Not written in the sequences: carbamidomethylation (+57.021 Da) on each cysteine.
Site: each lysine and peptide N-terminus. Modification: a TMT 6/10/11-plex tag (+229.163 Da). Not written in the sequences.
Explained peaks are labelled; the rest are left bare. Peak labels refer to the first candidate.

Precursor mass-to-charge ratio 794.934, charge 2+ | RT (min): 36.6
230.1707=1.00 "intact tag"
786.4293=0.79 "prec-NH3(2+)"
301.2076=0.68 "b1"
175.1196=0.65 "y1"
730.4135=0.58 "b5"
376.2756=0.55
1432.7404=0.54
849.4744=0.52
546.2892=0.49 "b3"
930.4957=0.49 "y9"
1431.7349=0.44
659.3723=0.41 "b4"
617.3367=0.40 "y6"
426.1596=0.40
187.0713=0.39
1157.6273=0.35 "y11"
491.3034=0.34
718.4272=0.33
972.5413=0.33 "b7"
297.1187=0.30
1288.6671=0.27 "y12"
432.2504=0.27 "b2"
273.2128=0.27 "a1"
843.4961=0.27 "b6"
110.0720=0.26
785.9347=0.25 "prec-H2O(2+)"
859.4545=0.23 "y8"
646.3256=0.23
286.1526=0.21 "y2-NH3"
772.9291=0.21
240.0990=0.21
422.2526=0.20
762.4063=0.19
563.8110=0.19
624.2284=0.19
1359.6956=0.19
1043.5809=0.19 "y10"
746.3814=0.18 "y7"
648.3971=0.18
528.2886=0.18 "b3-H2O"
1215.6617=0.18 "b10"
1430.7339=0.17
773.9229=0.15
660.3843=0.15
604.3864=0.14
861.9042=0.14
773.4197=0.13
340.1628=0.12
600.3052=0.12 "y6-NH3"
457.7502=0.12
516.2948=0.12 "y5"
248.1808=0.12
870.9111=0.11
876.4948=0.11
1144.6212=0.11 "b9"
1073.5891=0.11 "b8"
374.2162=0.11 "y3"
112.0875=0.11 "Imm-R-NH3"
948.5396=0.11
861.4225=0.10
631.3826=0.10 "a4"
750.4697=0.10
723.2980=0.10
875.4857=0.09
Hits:
1) AMNLALETAAAQR (0.99)
Elemental formula: C64[13C]4H118N19[15N]O21S
Theoretical neutral mass: 1587.8606 Da
Share of listed intensity explained: 55%
Protein match: Disks large-associated protein 2 (Dlgap2, Q8BJ42)
Neutral mass: 1587.853 Da
Order taken from the database: A11-Q12

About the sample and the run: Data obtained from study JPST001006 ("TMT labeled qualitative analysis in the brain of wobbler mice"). Organism of origin: Mus musculus. Protein cleavage by trypsin. Measured on Q Exactive.